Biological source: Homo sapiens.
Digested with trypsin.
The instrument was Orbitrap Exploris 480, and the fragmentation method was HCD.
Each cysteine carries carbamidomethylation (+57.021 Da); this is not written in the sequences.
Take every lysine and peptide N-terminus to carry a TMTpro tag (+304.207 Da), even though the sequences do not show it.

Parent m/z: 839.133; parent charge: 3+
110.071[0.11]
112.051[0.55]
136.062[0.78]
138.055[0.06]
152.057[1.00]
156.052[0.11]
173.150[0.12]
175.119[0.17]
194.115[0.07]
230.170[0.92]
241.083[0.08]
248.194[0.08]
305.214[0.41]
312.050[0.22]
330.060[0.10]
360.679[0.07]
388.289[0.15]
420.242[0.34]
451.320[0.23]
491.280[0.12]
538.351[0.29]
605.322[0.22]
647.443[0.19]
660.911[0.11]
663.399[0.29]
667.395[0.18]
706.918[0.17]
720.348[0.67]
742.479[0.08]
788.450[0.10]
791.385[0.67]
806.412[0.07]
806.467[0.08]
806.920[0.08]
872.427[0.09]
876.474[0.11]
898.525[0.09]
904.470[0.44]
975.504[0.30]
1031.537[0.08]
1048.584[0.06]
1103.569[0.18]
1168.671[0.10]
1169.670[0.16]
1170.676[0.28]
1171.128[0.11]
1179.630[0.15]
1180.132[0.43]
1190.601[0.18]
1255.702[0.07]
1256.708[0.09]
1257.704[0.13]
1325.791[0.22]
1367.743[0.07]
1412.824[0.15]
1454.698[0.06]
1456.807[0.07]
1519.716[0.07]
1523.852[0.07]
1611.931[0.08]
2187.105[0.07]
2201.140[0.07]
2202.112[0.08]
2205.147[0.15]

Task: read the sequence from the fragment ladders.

The precursor at m/z 839.133, charge 3+, has a neutral mass of 2514.377 Da.

Series: y; read from: C-terminus; start: water plus a proton (19.018):
y1 451.320: +432.302 = K(+304.21)
y2 538.351: +87.031 = S
y3 667.395: +129.044 = E
y? 1325.791: +658.396 = residues left unassigned
y? 1412.824: +87.033 = S
y? 1611.931: +199.107 = a gap (could be A + Q, in either order)
Subtracting the last y ion from MH+: 903.45 = residues left unassigned

b series (read from the N-terminus; start 1.007, a proton):
b1 420.242: +419.235 = D with the terminal +304.21
b3 605.322: +185.080 = a gap (could be A + N, or G + Q, in either order)
b4 720.348: +115.026 = D
b5 791.385: +71.037 = A
b6 904.470: +113.085 = L/I
b7 975.504: +71.034 = A
b8 1103.569: +128.065 = Q
b9 1190.601: +87.032 = S

From these steps alone: D[gap 185.080]DALAQS[gap 658.396]ESK. Read L as L or I.

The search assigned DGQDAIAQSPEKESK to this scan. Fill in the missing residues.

185.080: GQ, 185.080 by calculation
658.396: PEK(tmtpro), 658.397 by calculation
Its calculated mass is 2514.375 Da, and the precursor gives 2514.377.

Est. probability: 99%
Interpreted peaks: 451.320 [y1] | 538.351 [y2] | 667.395 [y3] | 1325.791 [y6] | 663.399 [y6 2+] | 1412.824 [y7] | 706.918 [y7 2+] | 1611.931 [y9] | 806.467 [y9 2+] | 898.525 [y11 2+] | 1048.584 [y14 2+] | 420.242 [b1] | 605.322 [b3] | 720.348 [b4] | 791.385 [b5] | 904.470 [b6] | 975.504 [b7] | 1103.569 [b8] | 1190.601 [b9] | 1523.852 [y8-NH3] | 876.474 [a6] | 788.450 [internal-PEKE] | 305.214 [cleaved tag]